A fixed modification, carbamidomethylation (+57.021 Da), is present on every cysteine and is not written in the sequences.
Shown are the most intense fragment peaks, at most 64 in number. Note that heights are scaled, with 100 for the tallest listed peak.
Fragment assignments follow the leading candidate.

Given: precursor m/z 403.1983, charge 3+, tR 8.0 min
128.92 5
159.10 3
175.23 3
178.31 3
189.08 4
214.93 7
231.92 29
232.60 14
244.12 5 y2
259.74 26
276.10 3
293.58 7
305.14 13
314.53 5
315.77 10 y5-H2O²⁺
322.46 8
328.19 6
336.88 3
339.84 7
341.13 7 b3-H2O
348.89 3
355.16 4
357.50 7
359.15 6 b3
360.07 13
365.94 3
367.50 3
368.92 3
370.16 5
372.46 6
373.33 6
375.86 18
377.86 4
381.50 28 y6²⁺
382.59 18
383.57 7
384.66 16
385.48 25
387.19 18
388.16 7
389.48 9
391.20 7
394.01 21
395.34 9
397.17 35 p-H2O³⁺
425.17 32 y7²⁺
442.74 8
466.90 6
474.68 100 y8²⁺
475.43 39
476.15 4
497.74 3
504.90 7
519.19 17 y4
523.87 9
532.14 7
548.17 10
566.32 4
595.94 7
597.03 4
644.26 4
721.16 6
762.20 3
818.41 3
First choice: CVVSNEM(+15.99)KPK (99%)
Formula: C49H86N14O17S2; Calculated mass: 1206.5737 Da; Intensity explained: 33%; Bond coverage: 5 of 9; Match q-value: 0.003; Organism: Trichococcus patagoniensis; Neutral mass: 1206.573 Da; Order taken from the database: C1-V2, N5-E6, M7-K8, P9-K10

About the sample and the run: Sample from Trichococcus patagoniensis. Conditions of this sample: strain: DSM 18806T; material: cells; treatment: growth at 30 °C; extract: French press lysate, in-gel tryptic digest; fraction: gel slice d. Proteolysis: trypsin. The fragmentation method was CID, and the measurements were made on LTQ Orbitrap. Expect fragment mass errors of up to 0.5 m/z.